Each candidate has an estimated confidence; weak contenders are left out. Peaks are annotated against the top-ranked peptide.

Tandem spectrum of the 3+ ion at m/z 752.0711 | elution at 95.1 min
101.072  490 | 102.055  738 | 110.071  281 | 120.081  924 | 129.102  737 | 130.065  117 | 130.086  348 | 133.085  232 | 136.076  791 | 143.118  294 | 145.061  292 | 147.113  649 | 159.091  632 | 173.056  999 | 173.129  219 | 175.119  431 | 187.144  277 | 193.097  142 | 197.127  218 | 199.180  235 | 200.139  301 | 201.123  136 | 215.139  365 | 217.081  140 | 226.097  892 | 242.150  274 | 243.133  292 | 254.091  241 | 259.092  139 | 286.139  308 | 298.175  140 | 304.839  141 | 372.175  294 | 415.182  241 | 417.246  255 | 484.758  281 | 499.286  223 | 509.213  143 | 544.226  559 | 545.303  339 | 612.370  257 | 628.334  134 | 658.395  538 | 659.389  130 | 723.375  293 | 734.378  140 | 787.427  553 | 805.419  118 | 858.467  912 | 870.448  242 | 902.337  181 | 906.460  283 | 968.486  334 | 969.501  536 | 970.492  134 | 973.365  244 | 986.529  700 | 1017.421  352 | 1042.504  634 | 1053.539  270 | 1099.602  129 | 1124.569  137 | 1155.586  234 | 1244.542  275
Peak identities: 147.113 = y1; 417.246 = y4; 545.303 = y5; 658.395 = y6; 787.427 = y7; 858.467 = y8; 986.529 = y9; 1099.602 = y10; 173.056 = b1; 286.139 = b2; 415.182 = b3; 544.226 = b4; 1042.504 = b8; 1155.586 = b9; 734.378 = b12²⁺; 129.102 = y1-H2O; 130.086 = y1-NH3; 969.501 = y9-NH3; 484.758 = y9-H2O²⁺; 145.061 = a1; 372.175 = internal IEE; 499.286 = internal ELKQ; 101.072 = imm. Q; 102.055 = imm. E
Assignment: [+43.0058]-EIEELKQELIQAEIQNGVK
Match confidence: almost certain
PTMs: carbamylation on the N-terminus | Error: +2.8 ppm | Bonds covered: 13 of 18 | Species: Homo sapiens | Neutral mass: 2253.191 Da

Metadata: Organism(s): Homo sapiens. Sample details: material: liver tissue; method: LC-MS/MS, Q Exactive HF. Proteolysis was carried out with trypsin. Ion dissociation was performed by HCD.